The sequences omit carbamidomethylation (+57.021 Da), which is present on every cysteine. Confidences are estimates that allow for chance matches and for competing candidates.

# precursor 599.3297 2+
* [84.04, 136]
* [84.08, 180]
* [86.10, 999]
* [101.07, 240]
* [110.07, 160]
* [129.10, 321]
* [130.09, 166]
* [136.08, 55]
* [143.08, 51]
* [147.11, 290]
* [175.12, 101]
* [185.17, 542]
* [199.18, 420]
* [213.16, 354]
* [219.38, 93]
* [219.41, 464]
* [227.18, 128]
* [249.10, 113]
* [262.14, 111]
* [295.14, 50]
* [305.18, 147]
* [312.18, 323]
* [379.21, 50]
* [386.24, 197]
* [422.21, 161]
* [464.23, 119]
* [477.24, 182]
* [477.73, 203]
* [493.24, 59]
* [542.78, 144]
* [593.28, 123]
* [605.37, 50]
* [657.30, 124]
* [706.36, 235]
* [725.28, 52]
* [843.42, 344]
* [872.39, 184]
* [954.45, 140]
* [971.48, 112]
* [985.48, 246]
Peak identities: 147.11 is y1 +K; 262.14 is y2 +D; 464.23 is y4 +TT; 593.28 is y5 +E; 706.36 is y6 +L; 843.42 is y7 +H; 422.21 is y7++; 971.48 is y8 +Q; 542.78 is y9++ +L; 227.18 is b2 +IL; 605.37 is b5 +QHL; 129.10 is y1-H2O; 130.09 is y1-NH3; 954.45 is y8-NH3; 477.24 is y8-H2O++; 477.73 is y8-NH3++; 199.18 is a2; 379.21 is LQH internal; 84.04 is immonium E-H2O; 84.08 is immonium K-NH3; 86.10 is immonium L/I; 101.07 is immonium Q; 110.07 is immonium H
Peptide candidates:
- ILQHLETTDK 0.99
PTMs: none; Molecular formula: C52H88N14O18; Calculated monoisotopic mass: 1196.6401 Da; Bond coverage: 8 of 9; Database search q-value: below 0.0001; Source protein: Phenylalanine--tRNA ligase alpha subunit (alpha-PheRS, Q9W3J5); Order taken from the database: none

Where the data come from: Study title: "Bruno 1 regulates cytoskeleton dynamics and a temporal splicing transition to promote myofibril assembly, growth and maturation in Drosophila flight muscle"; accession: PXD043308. The sample was taken from Drosophila melanogaster. Protease for the digest: trypsin. Setup: Q Exactive HF, HCD.